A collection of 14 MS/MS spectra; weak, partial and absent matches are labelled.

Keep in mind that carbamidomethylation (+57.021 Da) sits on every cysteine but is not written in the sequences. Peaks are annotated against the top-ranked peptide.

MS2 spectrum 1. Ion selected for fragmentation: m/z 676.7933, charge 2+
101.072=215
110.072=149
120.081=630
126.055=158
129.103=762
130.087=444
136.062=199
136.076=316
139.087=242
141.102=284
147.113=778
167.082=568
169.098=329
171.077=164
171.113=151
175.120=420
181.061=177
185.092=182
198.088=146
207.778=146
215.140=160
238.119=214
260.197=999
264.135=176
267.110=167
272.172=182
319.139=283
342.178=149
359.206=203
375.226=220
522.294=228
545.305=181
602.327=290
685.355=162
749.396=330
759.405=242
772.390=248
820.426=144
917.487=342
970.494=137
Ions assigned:
| m/z | ion |
|---|---|
| 147.113 | y1 +K |
| 260.197 | y2 +L |
| 375.226 | y3 +D |
| 522.294 | y4 +F |
| 685.355 | y5 +Y |
| 772.390 | y6 +S |
| 970.494 | y8 +PT |
| 129.103 | y1-18 |
| 130.087 | y1-17 |
| 198.088 | b2-18 |
| 101.072 | a1 |
| 120.081 | Imm-F |
| 136.076 | Imm-Y |
Best match: QSS[+79.9663]PTSYFDLK (55%); alternatively QS[+79.9663]SPTSYFDLK (45%)
The site of the modification is ambiguous.

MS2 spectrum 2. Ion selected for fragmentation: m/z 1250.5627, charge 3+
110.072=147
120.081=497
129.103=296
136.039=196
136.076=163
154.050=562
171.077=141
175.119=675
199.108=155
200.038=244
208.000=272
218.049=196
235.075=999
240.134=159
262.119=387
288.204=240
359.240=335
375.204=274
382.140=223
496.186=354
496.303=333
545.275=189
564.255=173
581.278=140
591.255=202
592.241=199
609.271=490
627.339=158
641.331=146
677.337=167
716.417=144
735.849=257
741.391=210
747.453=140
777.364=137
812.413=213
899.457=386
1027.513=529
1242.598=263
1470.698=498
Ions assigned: -
Best match: unknown

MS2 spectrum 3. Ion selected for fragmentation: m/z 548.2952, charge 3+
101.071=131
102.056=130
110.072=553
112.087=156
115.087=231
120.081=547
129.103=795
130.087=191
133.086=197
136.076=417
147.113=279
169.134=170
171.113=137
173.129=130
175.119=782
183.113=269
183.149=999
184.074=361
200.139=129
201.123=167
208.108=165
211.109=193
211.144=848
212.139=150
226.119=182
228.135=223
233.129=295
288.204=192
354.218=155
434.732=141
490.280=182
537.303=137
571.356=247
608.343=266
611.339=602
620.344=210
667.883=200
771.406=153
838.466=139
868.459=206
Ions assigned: -
Best match: no reliable match

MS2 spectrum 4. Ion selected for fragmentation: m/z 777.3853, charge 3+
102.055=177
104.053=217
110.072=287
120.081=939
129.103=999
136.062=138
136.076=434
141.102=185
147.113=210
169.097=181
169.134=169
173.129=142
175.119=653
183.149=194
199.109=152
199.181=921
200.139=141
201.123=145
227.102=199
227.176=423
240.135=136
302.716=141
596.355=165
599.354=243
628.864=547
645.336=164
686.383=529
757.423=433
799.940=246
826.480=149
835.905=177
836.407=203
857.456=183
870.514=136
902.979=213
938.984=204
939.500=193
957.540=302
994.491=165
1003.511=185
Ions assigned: -
Best match: no reliable match

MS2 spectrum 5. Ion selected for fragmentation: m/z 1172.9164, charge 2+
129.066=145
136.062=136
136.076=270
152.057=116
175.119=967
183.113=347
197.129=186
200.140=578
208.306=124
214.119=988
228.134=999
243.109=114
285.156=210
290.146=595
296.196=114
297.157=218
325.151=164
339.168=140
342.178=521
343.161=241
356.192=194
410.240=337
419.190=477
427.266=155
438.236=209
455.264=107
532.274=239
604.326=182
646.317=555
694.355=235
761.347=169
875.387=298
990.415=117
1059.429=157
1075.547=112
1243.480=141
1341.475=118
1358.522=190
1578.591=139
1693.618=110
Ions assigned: -
Best match: none found

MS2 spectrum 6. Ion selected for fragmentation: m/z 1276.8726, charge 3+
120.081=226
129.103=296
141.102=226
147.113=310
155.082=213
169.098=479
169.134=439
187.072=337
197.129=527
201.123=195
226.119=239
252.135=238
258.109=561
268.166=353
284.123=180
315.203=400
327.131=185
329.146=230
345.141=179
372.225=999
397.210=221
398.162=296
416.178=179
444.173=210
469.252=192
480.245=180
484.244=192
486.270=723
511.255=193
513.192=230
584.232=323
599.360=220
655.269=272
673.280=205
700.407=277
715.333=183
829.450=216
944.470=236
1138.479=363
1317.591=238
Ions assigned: -
Best match: no confident match

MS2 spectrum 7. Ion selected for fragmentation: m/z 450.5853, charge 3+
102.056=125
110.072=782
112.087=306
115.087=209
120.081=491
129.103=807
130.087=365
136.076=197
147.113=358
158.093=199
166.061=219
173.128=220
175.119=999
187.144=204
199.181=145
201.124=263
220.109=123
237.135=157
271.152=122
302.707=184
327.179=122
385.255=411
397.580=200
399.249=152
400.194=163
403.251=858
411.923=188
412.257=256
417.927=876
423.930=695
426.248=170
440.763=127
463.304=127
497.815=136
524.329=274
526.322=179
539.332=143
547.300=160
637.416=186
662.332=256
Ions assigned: -
Best match: unidentified

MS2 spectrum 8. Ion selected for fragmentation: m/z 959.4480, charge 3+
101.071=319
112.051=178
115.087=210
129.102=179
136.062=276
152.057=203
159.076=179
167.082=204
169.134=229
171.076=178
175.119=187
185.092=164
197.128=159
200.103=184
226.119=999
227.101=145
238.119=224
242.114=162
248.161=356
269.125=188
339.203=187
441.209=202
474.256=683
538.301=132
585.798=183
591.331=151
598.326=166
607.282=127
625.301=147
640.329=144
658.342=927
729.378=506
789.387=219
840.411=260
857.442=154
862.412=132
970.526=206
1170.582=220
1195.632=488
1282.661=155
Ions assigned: -
Best match: no peptide assigned

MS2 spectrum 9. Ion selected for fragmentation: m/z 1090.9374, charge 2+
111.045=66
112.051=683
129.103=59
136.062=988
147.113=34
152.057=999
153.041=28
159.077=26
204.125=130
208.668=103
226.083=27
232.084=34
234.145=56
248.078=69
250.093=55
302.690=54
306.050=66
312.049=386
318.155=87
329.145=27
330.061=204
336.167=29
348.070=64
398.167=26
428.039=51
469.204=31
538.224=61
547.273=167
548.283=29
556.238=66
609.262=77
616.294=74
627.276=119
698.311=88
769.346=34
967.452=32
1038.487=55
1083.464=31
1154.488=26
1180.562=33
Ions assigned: -
Best match: no peptide assigned

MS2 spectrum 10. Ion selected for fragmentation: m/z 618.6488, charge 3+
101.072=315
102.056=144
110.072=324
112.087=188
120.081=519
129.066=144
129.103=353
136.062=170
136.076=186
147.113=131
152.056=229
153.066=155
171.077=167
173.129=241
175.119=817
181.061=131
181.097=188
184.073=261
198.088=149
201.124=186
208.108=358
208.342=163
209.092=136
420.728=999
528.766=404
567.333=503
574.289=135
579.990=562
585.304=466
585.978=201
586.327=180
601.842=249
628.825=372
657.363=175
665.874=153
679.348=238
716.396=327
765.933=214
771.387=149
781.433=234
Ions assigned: -
Best match: unknown

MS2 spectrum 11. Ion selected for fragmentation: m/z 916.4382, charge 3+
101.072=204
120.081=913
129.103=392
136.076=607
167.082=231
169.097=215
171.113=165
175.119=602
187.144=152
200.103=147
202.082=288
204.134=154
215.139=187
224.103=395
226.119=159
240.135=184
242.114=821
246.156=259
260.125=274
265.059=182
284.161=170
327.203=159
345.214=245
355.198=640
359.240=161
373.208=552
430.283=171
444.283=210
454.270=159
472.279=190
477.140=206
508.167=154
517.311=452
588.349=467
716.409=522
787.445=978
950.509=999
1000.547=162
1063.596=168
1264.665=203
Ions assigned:
| m/z | ion |
|---|---|
| 175.119 | y1 +R |
| 246.156 | y2 +A |
| 359.240 | y3 +L |
| 430.283 | y4 +A |
| 517.311 | y5 +S |
| 588.349 | y6 +A |
| 716.409 | y7 +Q |
| 787.445 | y8 +A |
| 950.509 | y9 +Y |
| 1063.596 | y10 +L |
| 1264.665 | y12 +SN |
| 260.125 | b3 +AST |
| 373.208 | b4 +L |
| 472.279 | b5 +V |
| 242.114 | b3-18 |
| 355.198 | b4-18 |
| 454.270 | b5-18 |
| 345.214 | a4 |
| 444.283 | a5 |
| 187.144 | int TL-28 |
| 200.103 | int AQ |
| 202.082 | int SN |
| 215.139 | int TL |
| 265.059 | int PS[+79.9663] |
| 477.140 | int PS[+79.9663]PD |
| 101.072 | Imm-Q |
| 136.076 | Imm-Y |
Best match: ASTLVPS[+79.9663]PDSEYGVSNLYAQASALAR (65%); alternatively ASTLVPSPDS[+79.9663]EYGVSNLYAQASALAR (25%); alternatively ASTLVPSPDSEYGVS[+79.9663]NLYAQASALAR (5%)
The site of the modification is ambiguous.

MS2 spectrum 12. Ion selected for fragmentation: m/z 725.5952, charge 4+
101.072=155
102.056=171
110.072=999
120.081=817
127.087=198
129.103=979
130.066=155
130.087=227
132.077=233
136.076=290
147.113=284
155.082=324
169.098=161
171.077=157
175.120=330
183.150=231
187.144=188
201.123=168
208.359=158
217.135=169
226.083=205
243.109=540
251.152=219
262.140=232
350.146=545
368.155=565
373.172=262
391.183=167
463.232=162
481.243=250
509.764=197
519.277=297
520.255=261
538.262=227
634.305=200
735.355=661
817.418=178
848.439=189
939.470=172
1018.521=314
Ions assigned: -
Best match: unassigned

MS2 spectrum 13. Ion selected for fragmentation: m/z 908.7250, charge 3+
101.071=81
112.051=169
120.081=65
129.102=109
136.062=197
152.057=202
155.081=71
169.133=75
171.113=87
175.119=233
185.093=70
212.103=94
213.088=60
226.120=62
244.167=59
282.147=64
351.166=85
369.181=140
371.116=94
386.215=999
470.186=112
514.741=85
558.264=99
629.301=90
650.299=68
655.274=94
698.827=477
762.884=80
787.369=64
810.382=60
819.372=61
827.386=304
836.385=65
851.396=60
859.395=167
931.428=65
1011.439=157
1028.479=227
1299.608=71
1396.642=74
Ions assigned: -
Best match: no peptide assigned

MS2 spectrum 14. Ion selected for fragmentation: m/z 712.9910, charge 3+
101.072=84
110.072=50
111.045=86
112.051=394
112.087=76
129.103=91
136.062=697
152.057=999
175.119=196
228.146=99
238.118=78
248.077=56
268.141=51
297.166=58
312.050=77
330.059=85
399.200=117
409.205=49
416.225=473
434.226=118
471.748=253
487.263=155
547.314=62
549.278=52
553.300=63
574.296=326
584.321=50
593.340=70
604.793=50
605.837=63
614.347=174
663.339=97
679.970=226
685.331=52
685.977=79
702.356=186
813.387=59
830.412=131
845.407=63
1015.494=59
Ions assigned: -
Best match: unknown

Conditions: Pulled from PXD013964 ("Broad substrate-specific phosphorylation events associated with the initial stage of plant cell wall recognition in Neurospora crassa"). Taxon: Neurospora crassa. Tandem mass spectra were obtained on Q Exactive.